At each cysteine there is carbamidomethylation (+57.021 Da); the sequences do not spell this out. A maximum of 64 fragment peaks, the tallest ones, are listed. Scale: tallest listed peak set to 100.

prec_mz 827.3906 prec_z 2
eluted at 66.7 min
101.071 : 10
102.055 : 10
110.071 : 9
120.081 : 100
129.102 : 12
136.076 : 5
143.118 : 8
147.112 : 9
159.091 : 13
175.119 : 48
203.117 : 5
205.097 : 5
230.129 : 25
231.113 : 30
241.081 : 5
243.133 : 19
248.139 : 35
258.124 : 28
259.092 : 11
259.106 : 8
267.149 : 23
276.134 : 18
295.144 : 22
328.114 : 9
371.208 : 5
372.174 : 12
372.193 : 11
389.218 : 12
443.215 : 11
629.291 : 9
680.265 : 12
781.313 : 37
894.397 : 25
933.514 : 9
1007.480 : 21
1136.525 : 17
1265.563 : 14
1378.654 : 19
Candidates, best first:
* QFLEELLTTQ(deam)CDR (0.95)
Mods: deamidation on Q10
Formula: C70H112N18O26S
Error: -3.0 ppm
Intensity explained: 71%
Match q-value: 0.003
Interpreted peaks:
ion	m/z
y1	175.119
y5	680.265
y6	781.313
y7	894.397
y8	1007.480
y9	1136.525
y10	1265.563
y11	1378.654
b2	276.134
b3	389.218
b2-H2O	258.124
b2-NH3	259.106
b3-H2O	371.208
b3-NH3	372.193
b5-H2O	629.291
a1	101.071
a2	248.139
internal-EE-H2O	241.081
internal-LE	243.133
internal-EE	259.092
internal-LEE	372.174
E immonium	102.055
F immonium	120.081

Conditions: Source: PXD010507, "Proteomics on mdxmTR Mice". The sample originates from Mus musculus. Muscle homogenised in ammonium bicarbonate, desalted, RapiGest denaturation, TCEP reduction, iodoacetamide alkylation, overnight trypsin digestion; nano-LC (Ultimate 3000, 120 min) on Q Exactive, DDA top-10, HCD NCE 30. Experimental condition: strain: mdxmTR; material: skeletal muscle. The proteins were cleaved with trypsin. The peptides were measured on Q Exactive.